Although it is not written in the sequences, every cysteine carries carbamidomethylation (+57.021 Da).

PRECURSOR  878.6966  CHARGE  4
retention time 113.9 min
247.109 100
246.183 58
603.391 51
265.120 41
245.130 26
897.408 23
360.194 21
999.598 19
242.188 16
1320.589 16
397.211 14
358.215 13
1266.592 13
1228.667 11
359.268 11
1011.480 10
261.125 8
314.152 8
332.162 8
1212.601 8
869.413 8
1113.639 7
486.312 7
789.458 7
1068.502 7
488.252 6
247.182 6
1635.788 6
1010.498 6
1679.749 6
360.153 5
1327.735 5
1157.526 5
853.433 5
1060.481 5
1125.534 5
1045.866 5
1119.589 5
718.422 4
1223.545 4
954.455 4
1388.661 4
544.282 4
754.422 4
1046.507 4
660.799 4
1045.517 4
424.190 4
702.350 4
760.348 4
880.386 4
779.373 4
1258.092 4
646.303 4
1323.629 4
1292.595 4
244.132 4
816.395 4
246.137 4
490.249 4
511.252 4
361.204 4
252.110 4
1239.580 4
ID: YTLPSFWQNHPYYPFDKVDNPIADPFIKV
How sure: 90%
Other candidates: none
Modifications: none
Monoisotopic mass: 3510.7289 Da
Explained intensity: 70%
Protein's organism: Bombyx mori
Neutral mass: 3510.757 Da
Marked peaks: int(IK) 242.188 | int(DK) 244.132 | int(PF) 245.130 | y2 246.183 | b2-H2O 247.109 | int(NH) 252.110 | int(PY) 261.125 | b2 265.120 | int(PSF-H2O) 314.152 | int(PSF) 332.162 | int(PFI) 358.215 | y3 359.268 | b3-H2O 360.194 | int(PIAD) 397.211 | int(PYY) 424.190 | int(PFIK) 486.312 | int(PFDK) 488.252 | b5-H2O 544.282 | y5 603.391 | int(PSFWQ) 646.303 | int(PFDKVD) 702.350 | y6 718.422 | int(PSFWQN) 760.348 | y7 789.458 | y9 999.598 | y26³⁺ 1045.517 | y10 1113.639 | y19²⁺ 1119.589 | y11 1228.667 | y12 1327.735

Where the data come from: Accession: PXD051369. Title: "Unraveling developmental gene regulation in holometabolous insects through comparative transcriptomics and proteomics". The sample material stems from Bombyx mori. Experimental condition: material: whole animal; time: egg, freshly laid (white); stage: egg. Digestion protease: trypsin. Fragmentation was carried out by HCD, with Orbitrap Exploris 480 as the instrument.